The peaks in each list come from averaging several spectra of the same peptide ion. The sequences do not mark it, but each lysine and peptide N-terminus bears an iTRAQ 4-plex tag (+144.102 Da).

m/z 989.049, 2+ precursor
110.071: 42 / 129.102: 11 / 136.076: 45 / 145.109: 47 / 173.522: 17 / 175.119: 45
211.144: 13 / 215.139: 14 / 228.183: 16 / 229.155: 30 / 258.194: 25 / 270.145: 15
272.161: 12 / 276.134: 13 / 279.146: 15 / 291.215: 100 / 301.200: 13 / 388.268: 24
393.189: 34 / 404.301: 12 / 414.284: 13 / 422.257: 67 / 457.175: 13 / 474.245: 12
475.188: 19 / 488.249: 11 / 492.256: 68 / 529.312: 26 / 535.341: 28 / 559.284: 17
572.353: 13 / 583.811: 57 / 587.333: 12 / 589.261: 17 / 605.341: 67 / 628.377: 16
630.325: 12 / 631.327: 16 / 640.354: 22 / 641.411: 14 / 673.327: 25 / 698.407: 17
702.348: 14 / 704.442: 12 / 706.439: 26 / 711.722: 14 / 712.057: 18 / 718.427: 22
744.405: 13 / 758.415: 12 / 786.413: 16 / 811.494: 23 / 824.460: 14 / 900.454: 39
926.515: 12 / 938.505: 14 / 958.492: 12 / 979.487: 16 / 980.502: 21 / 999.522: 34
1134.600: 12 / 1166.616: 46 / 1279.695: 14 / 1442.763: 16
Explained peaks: 291.215 = y_1; 422.257 = y_2; 535.341 = y_3; 698.407 = y_4; 811.494 = y_5; 926.515 = y_6; 824.460 = b_4; 938.505 = b_5; 1166.616 = b_7; 583.811 = b_7^2; 1279.695 = b_8; 640.354 = b_8^2; 1442.763 = b_9; 136.076 = imm(Y); 145.109 = intact tag
Peptide call: KFMENLDLYIMK
Assignment confidence: high
PTMs: only the fixed ones
Formula: C83[13C]9H149N18[15N]3O22S2
Bond coverage: 8 of 11
Order not shown by the fragments: K1-E4

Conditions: Sample origin: Plasmodium falciparum. For these spectra the fragmentation method was HCD.